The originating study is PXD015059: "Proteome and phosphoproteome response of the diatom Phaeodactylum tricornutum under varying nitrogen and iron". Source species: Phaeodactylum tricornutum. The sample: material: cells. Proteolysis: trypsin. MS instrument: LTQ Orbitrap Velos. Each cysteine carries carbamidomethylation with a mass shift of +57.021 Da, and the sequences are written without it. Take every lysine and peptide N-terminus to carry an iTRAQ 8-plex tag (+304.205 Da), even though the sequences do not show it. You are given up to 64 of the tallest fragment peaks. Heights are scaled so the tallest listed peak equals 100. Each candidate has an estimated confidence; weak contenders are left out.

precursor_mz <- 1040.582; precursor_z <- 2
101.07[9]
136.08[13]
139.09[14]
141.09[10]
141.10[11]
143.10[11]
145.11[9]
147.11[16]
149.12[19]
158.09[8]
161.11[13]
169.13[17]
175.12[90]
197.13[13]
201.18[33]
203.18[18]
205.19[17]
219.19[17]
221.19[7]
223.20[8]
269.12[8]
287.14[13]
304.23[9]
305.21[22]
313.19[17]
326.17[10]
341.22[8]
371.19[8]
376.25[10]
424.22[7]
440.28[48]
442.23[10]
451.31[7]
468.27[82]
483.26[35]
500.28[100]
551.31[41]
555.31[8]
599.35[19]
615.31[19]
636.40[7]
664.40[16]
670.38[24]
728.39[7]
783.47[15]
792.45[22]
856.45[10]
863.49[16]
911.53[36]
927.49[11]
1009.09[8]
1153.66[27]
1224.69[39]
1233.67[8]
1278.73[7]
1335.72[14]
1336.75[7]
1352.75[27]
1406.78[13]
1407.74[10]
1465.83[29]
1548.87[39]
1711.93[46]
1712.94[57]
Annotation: y(1) +R at 175.12, y(4) +PVE at 500.28, y(5) +V at 599.35, y(6) +A at 670.38, y(7) +L at 783.47, y(8) +Q at 911.53, y(10) +LE at 1153.66, y(11) +A at 1224.69, y(12) +Q at 1352.75, y(13) +L at 1465.83, b(1) +Y at 468.27, b(2) +M(ox) at 615.31, b(3) +L at 728.39, b(4) +Q at 856.45, b(5) +A at 927.49, y(1)-NH3 at 158.09, y(2)-NH3 at 287.14, y(4)-NH3 at 483.26, y(12)-NH3 at 1335.72, y(14)-CH4SO at 1548.87, b(2)-CH4SO at 551.31, b(3)-CH4SO at 664.40, b(5)-CH4SO at 863.49, b(8)-CH4SO at 1233.67, a(1) at 440.28, int(VP-CO) at 169.13, int(VP) at 197.13, int(LQA) at 313.19, int(PVE) at 326.17, int(LEQ) at 371.19, int(QALE) at 442.23, imm. Q at 101.07, imm. Y at 136.08
Proposed peptide: YM(ox)LQALEQLAVPVER - 0.99
Modified residues: oxidation on M2
Elemental formula: C86[13C]7H154N23[15N]O27S
Theoretical neutral mass: 2079.1341 Da
Bonds covered: 11 of 14
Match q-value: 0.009
Protein match: 3-phosphoshikimate 1-carboxyvinyltransferase (EPSPsy, B7FSS5)
Position in protein: 96-110
Protein's organism: Phaeodactylum tricornutum